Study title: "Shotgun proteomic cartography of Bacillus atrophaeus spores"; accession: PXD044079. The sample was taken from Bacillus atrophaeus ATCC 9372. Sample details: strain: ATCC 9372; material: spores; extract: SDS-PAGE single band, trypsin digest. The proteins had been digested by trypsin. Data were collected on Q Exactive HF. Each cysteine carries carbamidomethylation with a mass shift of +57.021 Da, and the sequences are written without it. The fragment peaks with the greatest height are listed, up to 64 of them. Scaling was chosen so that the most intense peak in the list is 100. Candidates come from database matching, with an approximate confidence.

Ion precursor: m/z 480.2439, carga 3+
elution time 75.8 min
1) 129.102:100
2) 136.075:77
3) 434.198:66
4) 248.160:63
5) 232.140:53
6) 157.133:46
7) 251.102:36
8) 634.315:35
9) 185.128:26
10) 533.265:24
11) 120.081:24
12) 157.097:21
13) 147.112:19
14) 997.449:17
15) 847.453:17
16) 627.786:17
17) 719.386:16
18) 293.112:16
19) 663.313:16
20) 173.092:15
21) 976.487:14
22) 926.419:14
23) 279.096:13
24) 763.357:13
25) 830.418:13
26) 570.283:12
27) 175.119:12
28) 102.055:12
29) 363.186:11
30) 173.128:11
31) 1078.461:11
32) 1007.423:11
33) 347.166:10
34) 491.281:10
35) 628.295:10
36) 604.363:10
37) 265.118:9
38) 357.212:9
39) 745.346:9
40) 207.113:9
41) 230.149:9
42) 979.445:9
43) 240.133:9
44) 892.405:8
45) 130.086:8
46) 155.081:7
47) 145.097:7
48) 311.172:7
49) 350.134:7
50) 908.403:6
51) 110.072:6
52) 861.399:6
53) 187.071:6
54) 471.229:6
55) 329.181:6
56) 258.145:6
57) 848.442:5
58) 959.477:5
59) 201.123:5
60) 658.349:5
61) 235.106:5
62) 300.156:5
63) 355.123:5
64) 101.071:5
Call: GVTAIAYETVSDGR
Chance of being right: 0.99
Elemental formula: C61H99N17O23
Error: -0.1 ppm
Matched intensity: 64%
Bonds covered: 12 of 13
Protein's organism: Bacillus atrophaeus
Residues the ladder does not order: G1-V2
Annotated peaks: 175.119 -> y1 +R | 232.140 -> y2 +G | 347.166 -> y3 +D | 434.198 -> y4 +S | 533.265 -> y5 +V | 634.315 -> y6 +T | 763.357 -> y7 +E | 926.419 -> y8 +Y | 997.449 -> y9 +A | 157.097 -> b2 +GV | 258.145 -> b3 +T | 329.181 -> b4 +A | 745.346 -> y7-H2O | 908.403 -> y8-H2O | 979.445 -> y9-H2O | 240.133 -> b3-H2O | 311.172 -> b4-H2O | 658.349 -> b7-H2O | 129.102 -> a2 | 230.149 -> a3 | 145.097 -> internal TA-CO | 155.081 -> internal TA-H2O | 157.133 -> internal AI-CO | 173.092 -> internal TA | 173.128 -> internal VT-CO | 185.128 -> internal AI | 201.123 -> internal VT | 207.113 -> internal AY-CO | 235.106 -> internal AY | 265.118 -> internal YE-CO | 293.112 -> internal YE | 357.212 -> internal TAIA | 102.055 -> immonium E | 136.075 -> immonium Y